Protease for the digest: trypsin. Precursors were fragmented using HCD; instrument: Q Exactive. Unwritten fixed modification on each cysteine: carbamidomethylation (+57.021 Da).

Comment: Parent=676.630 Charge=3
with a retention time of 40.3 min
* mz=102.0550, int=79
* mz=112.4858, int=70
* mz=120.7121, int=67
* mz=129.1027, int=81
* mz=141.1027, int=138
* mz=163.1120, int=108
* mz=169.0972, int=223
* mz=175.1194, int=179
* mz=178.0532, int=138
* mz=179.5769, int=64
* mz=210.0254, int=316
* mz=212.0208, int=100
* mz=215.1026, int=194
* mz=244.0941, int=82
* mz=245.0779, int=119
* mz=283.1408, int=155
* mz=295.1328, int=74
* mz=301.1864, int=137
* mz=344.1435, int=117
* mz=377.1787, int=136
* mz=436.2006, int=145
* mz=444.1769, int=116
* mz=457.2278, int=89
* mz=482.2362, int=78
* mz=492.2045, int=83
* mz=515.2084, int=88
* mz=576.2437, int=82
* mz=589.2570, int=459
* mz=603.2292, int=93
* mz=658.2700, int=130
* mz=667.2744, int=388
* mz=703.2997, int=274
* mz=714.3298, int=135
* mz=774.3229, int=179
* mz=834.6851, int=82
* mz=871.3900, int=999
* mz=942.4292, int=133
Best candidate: VDELDAAEQDAPANPDSDR
Estimated probability: 99%
Mods: none
Formula: C81H126N24O37
Matched intensity: 62%
Bonds covered: 11 of 18
Neutral mass: 2026.868 Da
Assigned peaks:
* 871.3900 = y8
* 589.2570 = y5
* 703.2997 = y6
* 169.0972 = AP internal
* 215.1026 = b2
* 175.1194 = y1
* 283.1408 = PAN internal
* 436.2006 = y8(2+)
* 141.1027 = AP-28 internal
* 377.1787 = y3
* 714.3298 = b7
* 942.4292 = y9
* 245.0779 = DE internal
* 344.1435 = b3
* 457.2278 = b4
* 492.2045 = y4
* 244.0941 = QD internal
* 102.0550 = imm E
* 295.1328 = y5(2+)